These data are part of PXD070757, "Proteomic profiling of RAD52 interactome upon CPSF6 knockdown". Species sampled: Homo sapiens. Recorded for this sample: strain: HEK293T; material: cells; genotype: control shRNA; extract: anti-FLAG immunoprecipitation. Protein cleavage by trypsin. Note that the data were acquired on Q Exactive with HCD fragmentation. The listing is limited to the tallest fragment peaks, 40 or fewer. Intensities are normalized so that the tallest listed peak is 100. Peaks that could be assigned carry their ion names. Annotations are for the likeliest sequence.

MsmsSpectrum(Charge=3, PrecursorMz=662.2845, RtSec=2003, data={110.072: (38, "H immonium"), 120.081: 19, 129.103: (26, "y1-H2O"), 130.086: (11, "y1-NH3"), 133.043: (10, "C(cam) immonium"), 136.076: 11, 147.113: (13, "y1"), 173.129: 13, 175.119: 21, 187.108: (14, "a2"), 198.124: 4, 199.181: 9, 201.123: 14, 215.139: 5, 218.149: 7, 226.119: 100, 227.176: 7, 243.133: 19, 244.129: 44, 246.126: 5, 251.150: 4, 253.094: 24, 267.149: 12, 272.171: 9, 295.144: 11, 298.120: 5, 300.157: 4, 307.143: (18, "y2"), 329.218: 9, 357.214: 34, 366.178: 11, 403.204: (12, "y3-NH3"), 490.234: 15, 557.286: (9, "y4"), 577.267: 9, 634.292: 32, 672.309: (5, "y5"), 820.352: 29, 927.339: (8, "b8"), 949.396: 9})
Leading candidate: VDDHDSEEIC[Carbamidomethyl]LDHLC[Carbamidomethyl]K
Confidence: fairly confident
Modifications: carbamidomethylation on C10 and carbamidomethylation on C15
Chemical formula: C80H125N23O32S2
Precursor mass error: +0.7 ppm
Share of listed intensity explained: 25%
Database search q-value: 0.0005
Organism: Homo sapiens
Residues the ladder does not order: V1-E8, I9-L11, H13-L14